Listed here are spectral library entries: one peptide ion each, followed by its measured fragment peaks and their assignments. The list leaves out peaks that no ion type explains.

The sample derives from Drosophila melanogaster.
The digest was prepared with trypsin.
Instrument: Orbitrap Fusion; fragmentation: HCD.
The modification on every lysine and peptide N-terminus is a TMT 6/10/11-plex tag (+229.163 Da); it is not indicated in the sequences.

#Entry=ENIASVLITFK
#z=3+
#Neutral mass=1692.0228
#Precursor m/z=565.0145
| mass/charge | RA | label |
| :--- | :--- | :--- |
| 120.081 | 52 | Imm-F |
| 159.113 | 20 | int. SV-CO |
| 185.165 | 10 | int. VL-CO |
| 187.108 | 13 | int. SV |
| 187.144 | 32 | int. IT-CO |
| 197.128 | 12 | int. IT-H2O |
| 199.181 | 57 | int. LI-CO |
| 213.160 | 10 | int. VL |
| 215.139 | 43 | int. IT |
| 227.175 | 24 | int. LI |
| 230.170 | 162 | cleaved tag |
| 262.176 | 13 | y2^2 |
| 310.212 | 18 | int. LIT-H2O |
| 312.699 | 12 | y3^2 |
| 328.223 | 16 | int. LIT |
| 359.212 | 44 | b1 |
| 376.275 | 531 | y1 |
| 445.260 | 12 | a2 |
| 473.255 | 242 | b2 |
| 523.344 | 682 | y2 |
| 558.345 | 87 | a3 |
| 586.339 | 321 | b3 |
| 606.381 | 34 | y3-H2O |
| 624.391 | 1000 | y3 |
| 629.381 | 16 | a4 |
| 657.377 | 291 | b4 |
| 716.414 | 54 | a5 |
| 719.465 | 38 | y4-H2O |
| 726.398 | 745 | b5-H2O |
| 737.476 | 384 | y4 |
| 744.409 | 739 | b5 |
| 815.482 | 130 | a6 |
| 825.467 | 260 | b6-H2O |
| 832.554 | 15 | y5-H2O |
| 843.477 | 616 | b6 |
| 850.560 | 93 | y5 |
| 928.566 | 19 | a7 |
| 956.561 | 303 | b7 |
| 1036.659 | 10 | y7 |
| 1152.682 | 11 | b9-H2O |
Confidence: 99%

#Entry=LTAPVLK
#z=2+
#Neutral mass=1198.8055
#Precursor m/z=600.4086
| mass/charge | RA | label |
| :--- | :--- | :--- |
| 230.170 | 1000 | cleaved tag |
| 315.259 | 306 | a1 |
| 343.254 | 471 | b1 |
| 376.275 | 454 | y1 |
| 416.307 | 47 | a2 |
| 444.302 | 401 | b2 |
| 487.344 | 130 | a3 |
| 489.359 | 287 | y2 |
| 497.328 | 63 | b3-H2O |
| 515.339 | 412 | b3 |
| 588.428 | 54 | y3 |
| 591.405 | 55 | prec-H2O^2 |
| 612.391 | 44 | b4 |
| 683.465 | 67 | a5 |
| 685.481 | 788 | y4 |
| 711.460 | 156 | b5 |
| 756.518 | 227 | y5 |
| 824.545 | 115 | b6 |
| 857.566 | 338 | y6 |
Confidence: 99%

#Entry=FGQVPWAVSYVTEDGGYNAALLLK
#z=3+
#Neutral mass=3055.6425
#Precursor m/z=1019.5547
| mass/charge | RA | label |
| :--- | :--- | :--- |
| 136.076 | 217 | Imm-Y |
| 186.088 | 31 | int. GQ |
| 201.124 | 28 | int. VT |
| 223.108 | 57 | int. SY-CO |
| 230.171 | 172 | cleaved tag |
| 231.098 | 24 | int. TE |
| 251.103 | 60 | int. SY |
| 256.145 | 81 | int. PW-CO |
| 257.125 | 36 | int. NAA |
| 278.114 | 35 | int. YN |
| 284.140 | 133 | int. PW |
| 332.161 | 19 | int. VSY-H2O |
| 346.125 | 27 | int. TED |
| 349.151 | 28 | int. YNA |
| 350.172 | 23 | int. VSY |
| 355.177 | 142 | int. PWA |
| 370.209 | 23 | int. NAAL |
| 376.276 | 518 | y1 |
| 377.239 | 41 | b1 |
| 434.261 | 43 | b2 |
| 454.246 | 44 | int. VPWA |
| 489.361 | 446 | y2 |
| 534.325 | 71 | a3 |
| 541.278 | 21 | int. PWAVS |
| 562.320 | 453 | b3 |
| 602.446 | 336 | y3 |
| 633.394 | 193 | a4 |
| 661.389 | 1000 | b4 |
| 715.531 | 205 | y4 |
| 758.443 | 23 | b5 |
| 786.568 | 163 | y5 |
| 857.606 | 78 | y6 |
| 916.528 | 38 | a6 |
| 944.523 | 117 | b6 |
| 971.649 | 77 | y7 |
| 987.565 | 21 | a7 |
| 1015.560 | 167 | b7 |
| 1114.629 | 91 | b8 |
| 1134.713 | 19 | y8 |
| 1183.651 | 55 | b9-H2O |
| 1201.662 | 43 | b9 |
| 1248.757 | 30 | y10 |
Confidence: 99%

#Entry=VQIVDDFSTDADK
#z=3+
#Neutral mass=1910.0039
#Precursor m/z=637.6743
| mass/charge | RA | label |
| :--- | :--- | :--- |
| 120.081 | 739 | Imm-F |
| 161.092 | 30 | int. ST-CO |
| 171.077 | 125 | int. ST-H2O |
| 189.087 | 67 | int. ST |
| 203.066 | 31 | int. DD-CO |
| 215.103 | 62 | int. VD |
| 217.082 | 93 | int. TD |
| 217.097 | 39 | int. FS-H2O |
| 230.170 | 585 | cleaved tag |
| 231.061 | 66 | int. DD |
| 235.108 | 116 | int. FS |
| 286.103 | 53 | int. STD-H2O |
| 301.244 | 139 | a1 |
| 304.114 | 29 | int. STD |
| 329.239 | 332 | b1 |
| 330.130 | 88 | int. VDD |
| 376.276 | 967 | y1 |
| 429.302 | 46 | a2 |
| 457.298 | 859 | b2 |
| 491.303 | 703 | y2 |
| 542.387 | 191 | a3 |
| 553.355 | 28 | b3-NH3 |
| 562.341 | 689 | y3 |
| 570.382 | 987 | b3 |
| 641.455 | 34 | a4 |
| 659.357 | 35 | y4-H2O |
| 669.451 | 315 | b4 |
| 677.368 | 445 | y4 |
| 760.403 | 28 | y5-H2O |
| 778.416 | 209 | y5 |
| 784.478 | 293 | b5 |
| 865.448 | 135 | y6 |
| 899.505 | 1000 | b6 |
| 1018.579 | 39 | a7 |
| 1019.583 | 41 | a7 M+1 |
| 1046.573 | 67 | b7 |
| 1047.577 | 80 | b7 M+1 |
| 1115.595 | 49 | b8-H2O |
| 1116.598 | 59 | b8-H2O M+1 |
Confidence: 99%

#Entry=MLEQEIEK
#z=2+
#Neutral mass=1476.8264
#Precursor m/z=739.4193
| mass/charge | RA | label |
| :--- | :--- | :--- |
| 215.139 | 11 | int. LE-CO |
| 230.170 | 1000 | cleaved tag |
| 240.098 | 23 | int. EQ-H2O |
| 243.134 | 26 | int. LE |
| 258.109 | 40 | int. EQ |
| 333.216 | 258 | a1 |
| 361.211 | 545 | b1 |
| 369.141 | 19 | int. EQE-H2O |
| 371.193 | 30 | int. LEQ |
| 376.276 | 402 | y1 |
| 387.151 | 18 | int. EQE |
| 446.300 | 85 | a2 |
| 474.295 | 268 | b2 |
| 487.308 | 29 | y2-H2O |
| 500.236 | 36 | int. LEQE |
| 505.319 | 273 | y2 |
| 575.343 | 93 | a3 |
| 603.338 | 360 | b3 |
| 618.403 | 242 | y3 |
| 703.402 | 65 | a4 |
| 729.436 | 30 | y4-H2O |
| 730.416 | 43 | prec-H2O^2 |
| 730.912 | 62 | prec-NH3^2 |
| 731.398 | 219 | b4 |
| 747.446 | 154 | y4 |
| 832.445 | 119 | a5 |
| 857.496 | 25 | y5-H2O |
| 858.478 | 60 | y5-NH3 |
| 860.440 | 431 | b5 |
| 875.505 | 157 | y5 |
| 945.530 | 34 | a6 |
| 973.524 | 153 | b6 |
| 986.538 | 36 | y6-H2O |
| 1004.548 | 143 | y6 |
| 1074.573 | 19 | a7 |
| 1102.567 | 118 | b7 |
| 1117.632 | 140 | y7 |
Confidence: 99%

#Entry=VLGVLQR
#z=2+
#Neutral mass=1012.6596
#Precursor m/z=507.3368
| mass/charge | RA | label |
| :--- | :--- | :--- |
| 158.093 | 86 | y1-NH3 |
| 175.119 | 578 | y1 |
| 230.170 | 652 | cleaved tag |
| 242.150 | 93 | int. LQ |
| 270.181 | 70 | int. LGV |
| 286.151 | 180 | y2-NH3 |
| 301.244 | 262 | a1 |
| 303.178 | 53 | y2 |
| 329.239 | 357 | b1 |
| 399.235 | 102 | y3-NH3 |
| 416.262 | 47 | y3 |
| 442.323 | 188 | b2 |
| 498.333 | 34 | prec-H2O^2 |
| 499.345 | 590 | b3 |
| 570.418 | 223 | a4 |
| 572.352 | 219 | y5 |
| 598.413 | 1000 | b4 |
| 668.409 | 40 | y6-NH3 |
| 683.503 | 48 | a5 |
| 685.436 | 501 | y6 |
| 711.498 | 442 | b5 |
| 811.562 | 32 | a6 |
| 839.557 | 117 | b6 |
Confidence: 99%